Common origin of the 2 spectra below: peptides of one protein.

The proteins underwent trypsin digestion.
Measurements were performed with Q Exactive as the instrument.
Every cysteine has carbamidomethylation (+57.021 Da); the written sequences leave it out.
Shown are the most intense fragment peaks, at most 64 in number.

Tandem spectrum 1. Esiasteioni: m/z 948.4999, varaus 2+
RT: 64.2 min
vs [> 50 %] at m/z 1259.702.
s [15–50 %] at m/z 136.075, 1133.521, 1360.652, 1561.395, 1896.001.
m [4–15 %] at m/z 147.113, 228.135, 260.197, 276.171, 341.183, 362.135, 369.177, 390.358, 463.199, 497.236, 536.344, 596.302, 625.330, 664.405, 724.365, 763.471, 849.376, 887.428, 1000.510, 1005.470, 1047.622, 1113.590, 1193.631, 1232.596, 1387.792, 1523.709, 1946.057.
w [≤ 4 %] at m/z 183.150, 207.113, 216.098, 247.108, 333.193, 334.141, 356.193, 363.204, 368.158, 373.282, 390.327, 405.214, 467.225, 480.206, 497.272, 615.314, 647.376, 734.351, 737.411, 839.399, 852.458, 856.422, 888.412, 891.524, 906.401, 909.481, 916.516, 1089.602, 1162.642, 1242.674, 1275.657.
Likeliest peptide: (pyro)-QYSFKPDGVQVQYILK
ID confidence: firm, 99%
Fragment matches: {"136.075": "Y immonium", "147.113": "y1", "228.135": "int VQ", "247.108": "a2", "260.197": "y2", "276.171": "int FK", "334.141": "a3", "341.183": "int KPD", "356.193": "int QVQ", "362.135": "b3", "363.204": "int SFK", "369.177": "int PDGV", "373.282": "y3", "405.214": "int QYI", "497.236": "int PDGVQ", "536.344": "y4", "596.302": "int PDGVQV", "647.376": "y5-NH3", "664.405": "y5", "734.351": "b6", "763.471": "y6", "849.376": "b7", "891.524": "y7", "906.401": "b8", "1005.470": "b9", "1047.622": "y9", "1133.521": "b10", "1162.642": "y10", "1232.596": "b11", "1242.674": "y11-NH3", "1259.702": "y11", "1360.652": "b12", "1387.792": "y12", "1523.709": "b13", "1896.001": "p"}

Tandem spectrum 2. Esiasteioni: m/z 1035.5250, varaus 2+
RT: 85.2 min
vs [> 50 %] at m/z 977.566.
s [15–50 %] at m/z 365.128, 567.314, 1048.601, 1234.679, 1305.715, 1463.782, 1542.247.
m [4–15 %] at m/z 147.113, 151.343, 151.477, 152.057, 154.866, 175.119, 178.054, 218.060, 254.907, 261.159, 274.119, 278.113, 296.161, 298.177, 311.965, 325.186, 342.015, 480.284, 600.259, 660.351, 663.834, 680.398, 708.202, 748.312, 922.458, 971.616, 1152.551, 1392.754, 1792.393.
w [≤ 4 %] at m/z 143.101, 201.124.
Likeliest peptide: GCFLEASAWAPSLISSFVK
ID confidence: firm, 99%
Fragment matches: {"147.113": "y1", "201.124": "int SL", "218.060": "b2", "261.159": "int FL", "298.177": "int PSL", "365.128": "b3", "480.284": "y4", "567.314": "y5", "680.398": "y6", "977.566": "y9", "1048.601": "y10", "1234.679": "y11", "1305.715": "y12", "1392.754": "y13", "1463.782": "y14"}

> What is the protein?
DUF1926 domain-containing protein (FUT82_15495, A0A0B7GZ55, Treponema phagedenis).

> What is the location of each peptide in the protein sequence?
GCFLEASAWAPSLISSFVK (131-149), QYSFKPDGVQVQYILK (494-509).

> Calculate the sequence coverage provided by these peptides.
The peptides include 35 of the 637 residues of the protein (5%).